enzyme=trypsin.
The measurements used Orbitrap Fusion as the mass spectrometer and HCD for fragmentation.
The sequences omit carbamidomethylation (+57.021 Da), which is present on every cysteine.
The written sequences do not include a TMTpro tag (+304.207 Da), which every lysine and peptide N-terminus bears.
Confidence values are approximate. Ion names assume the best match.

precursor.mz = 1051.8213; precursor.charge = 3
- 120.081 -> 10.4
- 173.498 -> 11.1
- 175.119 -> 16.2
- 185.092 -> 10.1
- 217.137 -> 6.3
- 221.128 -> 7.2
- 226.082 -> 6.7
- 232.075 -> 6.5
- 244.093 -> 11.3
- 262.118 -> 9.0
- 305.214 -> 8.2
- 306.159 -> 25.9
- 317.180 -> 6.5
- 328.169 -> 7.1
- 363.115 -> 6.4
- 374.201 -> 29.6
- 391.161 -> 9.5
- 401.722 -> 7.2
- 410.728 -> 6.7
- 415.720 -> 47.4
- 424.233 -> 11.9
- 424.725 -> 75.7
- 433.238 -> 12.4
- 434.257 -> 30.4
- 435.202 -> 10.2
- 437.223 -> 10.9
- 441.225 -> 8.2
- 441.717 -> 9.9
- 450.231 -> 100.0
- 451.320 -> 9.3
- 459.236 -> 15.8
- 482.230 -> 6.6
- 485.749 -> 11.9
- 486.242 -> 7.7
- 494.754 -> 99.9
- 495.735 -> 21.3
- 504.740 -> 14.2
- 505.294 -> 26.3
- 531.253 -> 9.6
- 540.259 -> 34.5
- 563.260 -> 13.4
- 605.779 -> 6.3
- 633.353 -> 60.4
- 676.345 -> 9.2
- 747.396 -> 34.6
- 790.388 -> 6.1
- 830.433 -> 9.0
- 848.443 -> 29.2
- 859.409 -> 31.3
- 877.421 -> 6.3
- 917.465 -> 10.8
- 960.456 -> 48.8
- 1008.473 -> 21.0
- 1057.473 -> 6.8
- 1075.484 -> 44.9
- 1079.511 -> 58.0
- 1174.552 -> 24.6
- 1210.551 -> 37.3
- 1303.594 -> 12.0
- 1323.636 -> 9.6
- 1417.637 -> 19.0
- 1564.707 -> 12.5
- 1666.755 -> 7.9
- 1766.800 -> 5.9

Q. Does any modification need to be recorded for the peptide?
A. Yes, namely oxidation on M17.

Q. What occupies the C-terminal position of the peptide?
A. R, arginine.

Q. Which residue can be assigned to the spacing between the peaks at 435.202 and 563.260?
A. They sit 128.058 apart, and that matches glutamine (Q) (residue mass 128.059).

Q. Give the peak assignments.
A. 120.081 (Imm-F), 175.119 (y1), 305.214 (cleaved tag), 306.159 (y2), 363.115 (int(CAM)), 391.161 (int(FNE)), 434.257 (b1), 435.202 (y3), 505.294 (b2), 563.260 (y4), 633.353 (b3), 676.345 (y5), 747.396 (b4), 790.388 (y6), 830.433 (b5-18), 848.443 (b5), 859.409 (y7-18), 877.421 (y7), 960.456 (y8-64), 1008.473 (b6), 1075.484 (y9-64), 1079.511 (b7), 1174.552 (y10-64), 1210.551 (b8), 1303.594 (y11-64), 1323.636 (b9), 1417.637 (y12-64), 1564.707 (y13-64), 1766.800 (y15-64)

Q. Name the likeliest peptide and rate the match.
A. EAQNTCAMLTTFNEVDM(ox)SNIQEMR
Certainty: strong

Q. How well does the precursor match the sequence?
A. Computed m/z 1051.8142, giving +6.8 ppm error.

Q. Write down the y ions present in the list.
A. y1, y2, y3, y4, y5, y6 and y7.

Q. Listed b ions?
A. b1, b2, b3, b4, b5, b6, b7, b8 and b9.

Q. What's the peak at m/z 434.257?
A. m/z 434.257 is assigned as b1, that is, the first residue (E), charge 1+.